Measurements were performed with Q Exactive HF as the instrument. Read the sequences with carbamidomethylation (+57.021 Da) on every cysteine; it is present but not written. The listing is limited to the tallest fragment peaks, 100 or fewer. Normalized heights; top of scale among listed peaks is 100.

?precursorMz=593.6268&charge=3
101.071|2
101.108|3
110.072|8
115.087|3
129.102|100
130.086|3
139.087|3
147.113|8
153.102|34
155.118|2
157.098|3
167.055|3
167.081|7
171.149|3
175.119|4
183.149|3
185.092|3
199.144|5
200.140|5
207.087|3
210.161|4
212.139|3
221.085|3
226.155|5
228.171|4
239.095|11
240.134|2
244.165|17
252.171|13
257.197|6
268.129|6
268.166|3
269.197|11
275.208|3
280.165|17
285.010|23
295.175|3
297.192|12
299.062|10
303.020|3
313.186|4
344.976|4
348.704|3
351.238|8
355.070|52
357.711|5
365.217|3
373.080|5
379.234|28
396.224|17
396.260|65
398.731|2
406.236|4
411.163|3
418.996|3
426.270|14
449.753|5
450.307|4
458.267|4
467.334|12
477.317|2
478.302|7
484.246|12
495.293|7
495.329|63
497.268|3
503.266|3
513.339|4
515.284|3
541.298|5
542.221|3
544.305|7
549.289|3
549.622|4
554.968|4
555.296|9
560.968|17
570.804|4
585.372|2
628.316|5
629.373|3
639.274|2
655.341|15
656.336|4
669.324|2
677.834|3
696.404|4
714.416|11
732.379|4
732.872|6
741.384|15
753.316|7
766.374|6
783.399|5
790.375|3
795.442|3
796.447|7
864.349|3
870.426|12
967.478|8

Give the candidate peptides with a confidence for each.
#1 AKKKEEPSQNDIS[Phospho]PK [very strong]

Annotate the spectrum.
147.11 → y1+
244.17 → y2+
411.16 → y3+
639.27 → y5+
753.32 → y6+
790.38 → y13++
200.14 → b2+
585.37 → b5+
714.42 → b6+
357.71 → b6++
406.24 → b7++
449.75 → b8++
570.80 → b10++
628.32 → b11++
129.10 → y1-H2O+
130.09 → y1-NH3+
226.16 → y2-H2O+
313.19 → y3-H3PO4+
157.10 → y3-H3PO4++
426.27 → y4-H3PO4+
541.30 → y5-H3PO4+
655.34 → y6-H3PO4+
783.40 → y7-H3PO4+
864.35 → y7-NH3+
870.43 → y8-H3PO4+
967.48 → y9-H3PO4+
484.25 → y9-H3PO4++
741.38 → y13-H3PO4++
696.40 → b6-H2O+
348.70 → b6-H2O++
560.97 → precursor-H3PO4+++
515.28 → internal KKEE
542.22 → internal PSQND
101.07 → immonium Q
101.11 → immonium K
656.34 → y6-H3PO4+ iso1

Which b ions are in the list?
b2, b5, b6, b7, b8, b10 and b11.

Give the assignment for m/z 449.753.
The peak at m/z 449.753 is b8++: the first 8 residues (AKKKEEPS), charge 2+.

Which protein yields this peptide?
Nucleolar RNA helicase 2 (DDX21, Q9NR30), residues 77 to 91.